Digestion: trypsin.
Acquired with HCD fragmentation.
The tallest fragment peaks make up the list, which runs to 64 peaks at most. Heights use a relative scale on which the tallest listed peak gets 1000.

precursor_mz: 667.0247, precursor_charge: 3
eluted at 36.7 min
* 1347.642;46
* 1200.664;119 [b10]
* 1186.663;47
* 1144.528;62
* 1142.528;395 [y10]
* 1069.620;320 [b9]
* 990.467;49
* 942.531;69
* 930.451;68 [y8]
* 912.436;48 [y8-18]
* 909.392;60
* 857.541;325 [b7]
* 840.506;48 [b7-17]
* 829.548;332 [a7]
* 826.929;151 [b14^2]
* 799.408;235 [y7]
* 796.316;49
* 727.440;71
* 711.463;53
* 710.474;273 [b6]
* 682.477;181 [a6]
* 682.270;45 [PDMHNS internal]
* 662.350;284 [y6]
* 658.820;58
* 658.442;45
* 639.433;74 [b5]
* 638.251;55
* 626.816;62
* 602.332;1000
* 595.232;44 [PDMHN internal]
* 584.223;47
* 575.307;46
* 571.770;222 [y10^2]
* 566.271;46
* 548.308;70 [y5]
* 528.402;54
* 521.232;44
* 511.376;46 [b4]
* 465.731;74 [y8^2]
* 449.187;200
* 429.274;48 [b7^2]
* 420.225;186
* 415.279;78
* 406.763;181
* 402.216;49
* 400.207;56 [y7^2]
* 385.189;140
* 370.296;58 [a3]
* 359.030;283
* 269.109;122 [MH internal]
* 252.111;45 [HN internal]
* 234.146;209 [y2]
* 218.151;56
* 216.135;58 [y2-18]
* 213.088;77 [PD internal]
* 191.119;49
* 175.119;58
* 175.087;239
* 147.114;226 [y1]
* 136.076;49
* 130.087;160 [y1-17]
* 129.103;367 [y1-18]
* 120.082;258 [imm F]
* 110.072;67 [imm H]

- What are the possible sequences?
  {"RKILQAFPDMHNSNISK": 0.99}

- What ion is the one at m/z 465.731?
  m/z 465.731 is due to y8^2, that is, the last 8 residues (MHNSNISK), charge 2+.

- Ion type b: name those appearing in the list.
  b4, b5, b6, b7, b9, b10 and b14.

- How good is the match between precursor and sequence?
  The computed m/z is 667.0229; the error is therefore +2.7 ppm.